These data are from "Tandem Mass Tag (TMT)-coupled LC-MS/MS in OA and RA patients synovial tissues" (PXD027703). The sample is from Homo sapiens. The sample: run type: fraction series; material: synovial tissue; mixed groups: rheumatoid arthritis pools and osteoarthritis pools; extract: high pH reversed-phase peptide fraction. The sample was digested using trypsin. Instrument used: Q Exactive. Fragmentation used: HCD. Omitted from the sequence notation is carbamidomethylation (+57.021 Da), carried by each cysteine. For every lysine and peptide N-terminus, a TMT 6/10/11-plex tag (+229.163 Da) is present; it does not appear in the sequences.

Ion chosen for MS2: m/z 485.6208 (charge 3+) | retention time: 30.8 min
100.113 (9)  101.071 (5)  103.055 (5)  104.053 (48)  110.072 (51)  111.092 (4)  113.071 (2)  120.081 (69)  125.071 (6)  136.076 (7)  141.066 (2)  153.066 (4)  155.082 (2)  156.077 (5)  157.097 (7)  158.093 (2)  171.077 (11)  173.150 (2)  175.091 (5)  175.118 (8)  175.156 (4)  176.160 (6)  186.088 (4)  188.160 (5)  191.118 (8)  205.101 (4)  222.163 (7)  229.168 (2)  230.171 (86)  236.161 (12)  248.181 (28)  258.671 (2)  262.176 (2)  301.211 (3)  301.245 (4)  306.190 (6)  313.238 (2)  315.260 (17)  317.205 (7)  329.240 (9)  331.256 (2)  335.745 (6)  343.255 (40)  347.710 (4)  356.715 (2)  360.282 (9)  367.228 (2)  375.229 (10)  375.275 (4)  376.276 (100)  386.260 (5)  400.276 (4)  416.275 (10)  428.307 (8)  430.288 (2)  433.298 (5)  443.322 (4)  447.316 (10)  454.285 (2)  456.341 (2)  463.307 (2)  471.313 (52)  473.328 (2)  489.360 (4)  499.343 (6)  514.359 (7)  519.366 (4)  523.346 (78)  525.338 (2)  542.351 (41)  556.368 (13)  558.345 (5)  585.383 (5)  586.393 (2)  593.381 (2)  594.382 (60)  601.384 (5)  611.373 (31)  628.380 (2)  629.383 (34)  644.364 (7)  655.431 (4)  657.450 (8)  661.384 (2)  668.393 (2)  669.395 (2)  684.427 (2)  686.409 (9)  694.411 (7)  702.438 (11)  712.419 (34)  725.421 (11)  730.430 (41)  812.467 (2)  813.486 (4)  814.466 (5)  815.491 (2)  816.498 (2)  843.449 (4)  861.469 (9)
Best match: IQASTMAFK
Estimated probability: 99%
Theoretical neutral mass: 1453.8369 Da
Matched intensity: 64%
Bond coverage: 8 of 8
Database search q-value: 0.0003
Protein: Transgelin-2 (TAGLN2, P37802)
Protein positions: 80-88
Order taken from the database: none
Peak annotations: Imm-Q = 101.07, Imm-M = 104.05, Imm-F = 120.08, intact tag = 230.17, y2++ = 262.18, a1 = 315.26, b1 = 343.26, y1 = 376.28, a2 = 443.32, b2-NH3 = 454.29, b2 = 471.31, a3 = 514.36, y2 = 523.35, b3 = 542.35, y3 = 594.38, a4 = 601.38, b4-H2O = 611.37, b4 = 629.38, a5 = 702.44, b5-H2O = 712.42, y4 = 725.42, b5 = 730.43, b6 = 861.47